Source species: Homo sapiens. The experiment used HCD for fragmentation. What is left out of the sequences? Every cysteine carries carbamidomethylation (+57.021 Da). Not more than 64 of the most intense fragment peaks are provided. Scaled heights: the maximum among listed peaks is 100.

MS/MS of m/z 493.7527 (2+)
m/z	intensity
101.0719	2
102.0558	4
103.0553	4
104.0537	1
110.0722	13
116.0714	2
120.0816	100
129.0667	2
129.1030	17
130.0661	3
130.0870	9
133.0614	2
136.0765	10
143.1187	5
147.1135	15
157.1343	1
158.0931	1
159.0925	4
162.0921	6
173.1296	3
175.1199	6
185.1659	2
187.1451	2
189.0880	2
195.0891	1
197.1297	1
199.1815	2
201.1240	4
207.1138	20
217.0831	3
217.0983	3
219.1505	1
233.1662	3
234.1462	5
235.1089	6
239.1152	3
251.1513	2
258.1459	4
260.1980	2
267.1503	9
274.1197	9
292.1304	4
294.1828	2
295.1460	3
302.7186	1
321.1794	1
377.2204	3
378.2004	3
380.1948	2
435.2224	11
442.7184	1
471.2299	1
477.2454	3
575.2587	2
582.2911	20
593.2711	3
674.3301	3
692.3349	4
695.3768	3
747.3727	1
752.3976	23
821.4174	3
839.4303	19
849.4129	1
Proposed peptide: FSGLFGGSSK
Match probability: 99%
PTMs: none
Chemical formula: C45H67N11O14
Precursor error: +4.0 ppm
Explained intensity: 66%
Bonds covered: 9 of 9
Protein: Alpha-soluble NSF attachment protein (NAPA, P54920)
Observed mass: 985.491 Da
Fragment matches: y1 = 147.11 | y2 = 234.15 | y3 = 321.18 | y4 = 378.20 | y5 = 435.22 | y6 = 582.29 | y7 = 695.38 | y8 = 752.40 | y9 = 839.43 | b2 = 235.11 | b3 = 292.13 | y1-H2O = 129.10 | y1-NH3 = 130.09 | y9-H2O = 821.42 | b2-H2O = 217.10 | b3-H2O = 274.12 | a2 = 207.11 | internal-SGL = 258.15 | Imm-F = 120.08